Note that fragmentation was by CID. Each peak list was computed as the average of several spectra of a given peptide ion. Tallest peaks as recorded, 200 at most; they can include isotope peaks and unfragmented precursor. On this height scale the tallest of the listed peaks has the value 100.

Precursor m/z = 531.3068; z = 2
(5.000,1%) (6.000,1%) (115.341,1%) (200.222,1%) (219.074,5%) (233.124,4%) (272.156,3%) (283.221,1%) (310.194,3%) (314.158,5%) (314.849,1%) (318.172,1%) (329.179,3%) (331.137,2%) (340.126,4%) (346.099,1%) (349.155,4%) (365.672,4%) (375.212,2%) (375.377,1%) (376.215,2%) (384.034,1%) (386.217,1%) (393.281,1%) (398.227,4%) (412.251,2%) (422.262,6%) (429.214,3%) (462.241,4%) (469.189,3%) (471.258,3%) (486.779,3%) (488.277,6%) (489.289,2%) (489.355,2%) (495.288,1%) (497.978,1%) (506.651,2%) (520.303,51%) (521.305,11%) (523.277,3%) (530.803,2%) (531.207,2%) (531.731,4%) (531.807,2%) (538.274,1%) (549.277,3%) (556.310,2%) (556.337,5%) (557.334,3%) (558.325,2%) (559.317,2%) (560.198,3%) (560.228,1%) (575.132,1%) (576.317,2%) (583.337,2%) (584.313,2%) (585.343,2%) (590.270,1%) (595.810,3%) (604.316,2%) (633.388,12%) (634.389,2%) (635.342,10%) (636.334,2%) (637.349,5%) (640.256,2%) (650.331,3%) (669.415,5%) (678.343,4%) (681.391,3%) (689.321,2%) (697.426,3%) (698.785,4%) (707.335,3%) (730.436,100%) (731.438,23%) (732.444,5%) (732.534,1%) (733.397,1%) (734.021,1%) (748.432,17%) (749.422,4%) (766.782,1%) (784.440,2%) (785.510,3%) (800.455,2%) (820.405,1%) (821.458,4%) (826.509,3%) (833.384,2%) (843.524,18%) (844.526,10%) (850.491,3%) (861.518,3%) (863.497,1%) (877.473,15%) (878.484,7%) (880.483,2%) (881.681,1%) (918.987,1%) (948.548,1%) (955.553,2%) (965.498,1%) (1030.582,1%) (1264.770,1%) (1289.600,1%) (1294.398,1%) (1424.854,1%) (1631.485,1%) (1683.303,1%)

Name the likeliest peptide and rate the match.
SMLPLPYLK [almost certain, 98%]

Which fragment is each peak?
* 219.074 = b2
* 314.158 = b3-H2O
* 422.262 = y7^2
* 429.214 = b4
* 471.258 = int(PLPY)
* 520.303 = y4
* 521.305 = y4 13C
* 633.388 = y5
* 634.389 = y5 13C
* 730.436 = y6
* 731.438 = y6 13C
* 732.444 = y6 13C2
* 826.509 = y7-NH3
* 843.524 = y7
* 844.526 = y7 13C

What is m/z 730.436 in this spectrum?
The ion observed at m/z 730.436 is y6. It represents the last 6 residues (PLPYLK), charge 1+.

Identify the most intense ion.
m/z 730.436 represents y6, namely the last 6 residues (PLPYLK), charge 1+.

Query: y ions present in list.
y4, y5, y6 and y7.

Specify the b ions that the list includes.
b2 and b4.